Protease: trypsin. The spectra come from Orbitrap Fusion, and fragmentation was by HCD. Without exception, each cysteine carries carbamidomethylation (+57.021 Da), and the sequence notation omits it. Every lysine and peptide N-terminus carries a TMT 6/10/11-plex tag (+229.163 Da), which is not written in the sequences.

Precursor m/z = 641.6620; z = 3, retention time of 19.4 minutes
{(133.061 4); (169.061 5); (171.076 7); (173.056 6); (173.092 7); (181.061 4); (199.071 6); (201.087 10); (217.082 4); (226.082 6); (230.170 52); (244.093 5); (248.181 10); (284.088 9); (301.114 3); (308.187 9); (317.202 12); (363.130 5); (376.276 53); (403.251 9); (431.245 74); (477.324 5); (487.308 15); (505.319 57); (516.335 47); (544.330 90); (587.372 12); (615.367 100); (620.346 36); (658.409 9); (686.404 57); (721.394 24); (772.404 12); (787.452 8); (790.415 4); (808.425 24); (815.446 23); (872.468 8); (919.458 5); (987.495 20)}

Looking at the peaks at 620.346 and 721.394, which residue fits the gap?
They sit 101.048 apart, and that matches threonine (T) (residue mass 101.048).

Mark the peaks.
173.06 is int. GD; 173.09 is int. AE-CO; 199.07 is int. TD-H2O; 201.09 is int. AE; 217.08 is int. TD; 230.17 is tag ion; 244.09 is int. DQ; 301.11 is int. GDQ; 317.20 is b_1; 376.28 is y_1; 403.25 is a_2; 431.25 is b_2; 487.31 is y_2-H2O; 505.32 is y_2; 516.34 is a_3; 544.33 is b_3; 587.37 is a_4; 615.37 is b_4; 620.35 is y_3; 658.41 is a_5; 686.40 is b_5; 721.39 is y_4; 787.45 is a_6; 790.42 is y_5-H2O; 808.43 is y_5; 815.45 is b_6; 872.47 is b_7; 919.46 is y_6-NH3; 987.50 is b_8

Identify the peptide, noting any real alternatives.
#1 SNIAAEGDQSTDEK (confidence 99%)

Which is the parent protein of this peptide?
Nuclear receptor coactivator 7 (Ncoa7, F1LWN1), residues 56 to 69.

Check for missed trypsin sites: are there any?
It has none.